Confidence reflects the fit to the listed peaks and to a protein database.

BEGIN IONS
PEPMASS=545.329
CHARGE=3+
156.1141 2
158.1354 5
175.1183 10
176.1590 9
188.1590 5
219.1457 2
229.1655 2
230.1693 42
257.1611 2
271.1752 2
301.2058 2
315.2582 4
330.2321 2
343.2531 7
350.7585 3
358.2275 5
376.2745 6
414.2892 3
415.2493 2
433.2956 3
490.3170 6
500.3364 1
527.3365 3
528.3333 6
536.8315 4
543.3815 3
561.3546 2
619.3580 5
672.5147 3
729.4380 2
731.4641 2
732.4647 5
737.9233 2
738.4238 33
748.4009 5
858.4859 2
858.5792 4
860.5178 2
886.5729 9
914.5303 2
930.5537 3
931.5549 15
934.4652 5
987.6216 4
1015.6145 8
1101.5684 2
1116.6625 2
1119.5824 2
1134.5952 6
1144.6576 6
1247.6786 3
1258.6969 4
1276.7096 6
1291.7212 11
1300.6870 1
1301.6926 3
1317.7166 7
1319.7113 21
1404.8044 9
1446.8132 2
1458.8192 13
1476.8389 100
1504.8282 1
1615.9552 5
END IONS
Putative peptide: [TMT6plex]-IK[TMT6plex]GEEENK[TMT6plex]
Confidence: 99%
Modifications: a TMT 6/10/11-plex tag on the N-terminus, a TMT 6/10/11-plex tag on K2 and a TMT 6/10/11-plex tag on K8
Chemical formula: C63[13C]12H127N14[15N]3O22
Monoisotopic mass: 1632.9655 Da
Intensity explained: 29%
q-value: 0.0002
Measured neutral mass: 1632.965 Da
Order not fixed by the main ion series: G3-E4
Fragment matches: y1 376.2745, y2 490.3170, y3 619.3580, y4 748.4009, y6 934.4652, y7 1291.7212, b1 343.2531, b2²⁺ 350.7585, b4 886.5729, b5 1015.6145, b6 1144.6576, b7 1258.6969, a1 315.2582, a2 672.5147, a4 858.5792, a5 987.6216, a6 1116.6625, cleaved tag 230.1693

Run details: The material is from Nematostella vectensis. Recorded for this sample: material: decellularized mesoglea (extracellular matrix). Digestion was done with trypsin. Which instrument? Q Exactive.